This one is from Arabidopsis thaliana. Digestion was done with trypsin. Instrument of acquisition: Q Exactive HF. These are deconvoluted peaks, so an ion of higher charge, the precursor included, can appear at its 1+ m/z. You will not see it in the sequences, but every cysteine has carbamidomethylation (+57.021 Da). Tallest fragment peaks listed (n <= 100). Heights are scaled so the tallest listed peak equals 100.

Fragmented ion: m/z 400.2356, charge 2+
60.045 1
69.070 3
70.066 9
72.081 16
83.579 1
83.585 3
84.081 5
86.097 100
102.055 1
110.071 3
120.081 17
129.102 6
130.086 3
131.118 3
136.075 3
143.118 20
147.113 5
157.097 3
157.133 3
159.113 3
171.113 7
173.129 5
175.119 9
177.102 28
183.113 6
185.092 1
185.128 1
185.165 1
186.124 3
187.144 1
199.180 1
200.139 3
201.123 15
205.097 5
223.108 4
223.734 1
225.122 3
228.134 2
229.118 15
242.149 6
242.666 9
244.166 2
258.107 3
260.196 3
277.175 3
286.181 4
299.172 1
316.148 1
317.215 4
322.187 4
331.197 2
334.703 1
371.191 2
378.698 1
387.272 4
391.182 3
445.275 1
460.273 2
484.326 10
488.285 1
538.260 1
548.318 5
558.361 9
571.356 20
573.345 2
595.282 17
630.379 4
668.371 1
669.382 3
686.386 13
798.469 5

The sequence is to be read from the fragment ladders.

Given a precursor m/z of 400.2356 and a charge of 2+, the neutral mass equals 798.457 Da.

y ladder as read from the C-terminus, with water plus a proton (19.018) as the base:
y1 175.119: +156.101 = R
y3 387.272: +212.153 = a gap, perhaps L/I + V
y4 484.326: +97.054 = P
y5 571.356: +87.030 = S
y6 686.386: +115.030 = D
Intact peptide (MH+) less the final y ion: 113.08 = L/I

From the N-terminus, the b series, with one proton (1.007) as its origin:
b2 229.118: +228.111 = a gap, perhaps D + L/I, or E + V, or M + P
b3 316.148: +87.030 = S

These steps get as far as LDSP[212.153 Da]R, leaving the gaps open. L = Leu or Ile.

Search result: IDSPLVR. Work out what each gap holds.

212.153 = LV (calculated 212.152)
Peptide mass: 798.460 Da (calculated).

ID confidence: 0.98
Peak annotations:
86.10  Imm-L/I
571.36  y5
72.08  Imm-V
229.12  b2
201.12  a2
686.39  y6
484.33  y4
70.07  Imm-P
242.67  y4 2+
175.12  y1
387.27  y3
286.18  y5 2+
157.10  int. SP-CO
277.18  y5-H2O 2+
668.37  y6-H2O
185.09  int. SP
60.05  Imm-S
316.15  b3